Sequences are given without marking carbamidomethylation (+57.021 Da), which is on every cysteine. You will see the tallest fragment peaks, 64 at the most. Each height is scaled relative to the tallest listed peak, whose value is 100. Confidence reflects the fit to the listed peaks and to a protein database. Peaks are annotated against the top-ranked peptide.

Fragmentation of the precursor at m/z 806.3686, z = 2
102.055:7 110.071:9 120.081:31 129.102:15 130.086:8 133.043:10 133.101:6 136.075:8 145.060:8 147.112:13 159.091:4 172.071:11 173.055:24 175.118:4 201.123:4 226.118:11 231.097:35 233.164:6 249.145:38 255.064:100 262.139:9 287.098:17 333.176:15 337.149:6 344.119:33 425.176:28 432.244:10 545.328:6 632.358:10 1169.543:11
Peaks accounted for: 147.112 -> y1 +K, 262.139 -> y2 +D, 333.176 -> y3 +A, 432.244 -> y4 +V, 545.328 -> y5 +L, 632.358 -> y6 +S, 1169.543 -> y10, 173.055 -> b1 +[Carbamyl]-E, 287.098 -> b2 +N, 344.119 -> b3 +G, 129.102 -> y1-H2O, 130.086 -> y1-NH3, 425.176 -> b4-H2O, 145.060 -> a1, 172.071 -> internal-NG, 201.123 -> internal-SL, 231.097 -> internal-TE, 102.055 -> Imm-E, 120.081 -> Imm-F, 133.043 -> Imm-C(cam)
Ranking:
  [Carbamyl]-ENGVCTEFSLVADK | 85%
PTMs: carbamylation on the N-terminus
Molecular formula: C67H106N18O26S
Share of listed intensity explained: 61%
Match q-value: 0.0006
From protein: Alpha-2u globulin (Obp3, Q63213)
Position in protein: 79-92
Taxon: Rattus norvegicus
Neutral mass: 1610.723 Da

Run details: This sample is of Rattus norvegicus origin. Digested with trypsin.